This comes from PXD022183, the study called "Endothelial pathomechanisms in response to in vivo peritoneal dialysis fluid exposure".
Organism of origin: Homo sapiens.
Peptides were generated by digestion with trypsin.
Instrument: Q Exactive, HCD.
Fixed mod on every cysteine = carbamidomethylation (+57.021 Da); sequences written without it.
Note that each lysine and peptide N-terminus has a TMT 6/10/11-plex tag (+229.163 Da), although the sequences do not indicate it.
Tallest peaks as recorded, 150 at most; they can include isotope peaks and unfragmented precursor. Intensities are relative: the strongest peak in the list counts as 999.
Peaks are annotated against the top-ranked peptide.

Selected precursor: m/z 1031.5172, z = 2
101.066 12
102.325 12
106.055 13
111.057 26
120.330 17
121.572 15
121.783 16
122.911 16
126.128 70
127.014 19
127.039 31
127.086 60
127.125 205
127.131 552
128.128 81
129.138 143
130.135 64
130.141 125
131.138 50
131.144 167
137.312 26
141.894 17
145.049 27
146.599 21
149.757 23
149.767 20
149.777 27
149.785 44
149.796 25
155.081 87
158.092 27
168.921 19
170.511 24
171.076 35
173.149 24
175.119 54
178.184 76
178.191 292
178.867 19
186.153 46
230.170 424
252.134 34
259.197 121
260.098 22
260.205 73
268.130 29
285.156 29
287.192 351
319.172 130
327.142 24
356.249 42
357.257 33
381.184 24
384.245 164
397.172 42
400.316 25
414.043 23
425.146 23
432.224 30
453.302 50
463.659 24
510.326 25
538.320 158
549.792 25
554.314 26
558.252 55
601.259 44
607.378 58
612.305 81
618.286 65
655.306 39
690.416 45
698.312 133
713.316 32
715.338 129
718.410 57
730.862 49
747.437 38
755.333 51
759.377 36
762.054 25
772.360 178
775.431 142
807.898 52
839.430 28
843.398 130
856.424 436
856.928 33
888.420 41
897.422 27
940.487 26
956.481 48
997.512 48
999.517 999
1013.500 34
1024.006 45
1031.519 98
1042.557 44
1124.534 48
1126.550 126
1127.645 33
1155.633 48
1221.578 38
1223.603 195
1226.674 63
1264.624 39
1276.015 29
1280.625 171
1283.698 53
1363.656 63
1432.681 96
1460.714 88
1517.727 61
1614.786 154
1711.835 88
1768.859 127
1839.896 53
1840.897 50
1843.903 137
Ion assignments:
126.13: tag reporter
127.13: tag reporter
127.13: tag reporter
128.13: tag reporter
129.14: tag reporter
130.14: tag reporter
130.14: tag reporter
131.14: tag reporter
131.14: tag reporter
158.09: y(1)-NH3
175.12: y(1)
230.17: intact tag
252.13: PPG internal
259.20: a(1)
268.13: GPP(+15.99) internal
287.19: b(1)
319.17: y(3)
356.25: a(2)
384.25: b(2)
397.17: PP(+15.99)GE internal
453.30: a(3)
510.33: a(4)
538.32: b(4)
601.26: y(6)-NH3
612.31: y(13)++
618.29: y(6)
698.31: y(7)-NH3
715.34: y(7)
718.41: b(6)-CH4SO
755.33: y(8)-NH3
772.36: y(8)
775.43: b(7)-CH4SO
839.43: b(7)
843.40: y(9)
856.42: y(19)-CH4SO++
856.93: y(19)-CH4SO++ isotope
888.42: y(19)++
956.48: y(10)
999.52: prec-CH4SO++
1013.50: y(11)
1031.52: prec++
1042.56: b(10)-CH4SO
1126.55: y(12)
1155.63: b(11)-CH4SO
1223.60: y(13)
1226.67: b(12)-CH4SO
1280.63: y(14)
1283.70: b(13)-CH4SO
1363.66: y(15)-CH4SO
1460.71: y(16)-CH4SO
1517.73: y(17)-CH4SO
1614.79: y(18)-CH4SO
1711.84: y(19)-CH4SO
Proposed sequence: GPPGPM(+15.99)GPP(+15.99)GLAGPP(+15.99)GESGR (tentative); else GPP(+15.99)GPMGPP(+15.99)GLAGPP(+15.99)GESGR (doubtful); else GPPGP(+15.99)MGPP(+15.99)GLAGPP(+15.99)GESGR (doubtful)
The doubt is over which residue is modified.
Measured neutral mass: 2061.020 Da